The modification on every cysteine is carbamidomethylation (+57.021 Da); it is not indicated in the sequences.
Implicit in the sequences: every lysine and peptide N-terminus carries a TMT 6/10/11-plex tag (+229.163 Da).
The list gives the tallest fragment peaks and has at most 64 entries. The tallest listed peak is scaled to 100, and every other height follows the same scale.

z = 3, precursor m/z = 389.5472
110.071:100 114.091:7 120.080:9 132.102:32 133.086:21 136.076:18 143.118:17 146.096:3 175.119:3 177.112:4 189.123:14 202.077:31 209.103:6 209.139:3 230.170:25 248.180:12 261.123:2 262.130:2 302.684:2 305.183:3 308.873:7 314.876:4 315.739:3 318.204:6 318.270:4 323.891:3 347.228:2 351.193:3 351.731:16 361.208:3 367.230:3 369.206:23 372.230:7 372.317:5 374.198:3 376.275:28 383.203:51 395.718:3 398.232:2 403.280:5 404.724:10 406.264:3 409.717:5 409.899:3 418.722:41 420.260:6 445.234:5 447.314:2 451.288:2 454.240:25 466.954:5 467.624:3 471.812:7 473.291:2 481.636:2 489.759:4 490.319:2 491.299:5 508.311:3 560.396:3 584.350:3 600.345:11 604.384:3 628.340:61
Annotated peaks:
  110.07 Imm-H
  114.09 y1-H2O
  120.08 Imm-F
  132.10 y1
  189.12 y2
  209.10 int(HA)
  230.17 cleaved tag
  374.20 b5-H2O^2
  383.20 b5^2
  406.26 a2
  409.72 b6-H2O^2
  418.72 b6^2
  445.23 b7-H2O^2
  454.24 b7^2
  489.76 b8^2
  600.35 a4
  628.34 b4
Rank 1: FGGHHAAAGL (prob. 0.98)
Modifications: only the fixed ones
Calculated monoisotopic mass: 1165.6195 Da
Bonds covered: 6 of 9
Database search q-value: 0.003
Stretches of unproven order: F1-H4

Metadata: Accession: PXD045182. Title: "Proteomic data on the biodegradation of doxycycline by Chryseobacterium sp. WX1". Source species: Chryseobacterium sp. P567. Sample details: strain: WX1; material: cells; time: 24 h; medium: doxycycline degradation medium. Proteins were proteolysed with trypsin. Instrument used: Orbitrap Exploris 480. Fragmentation used: HCD.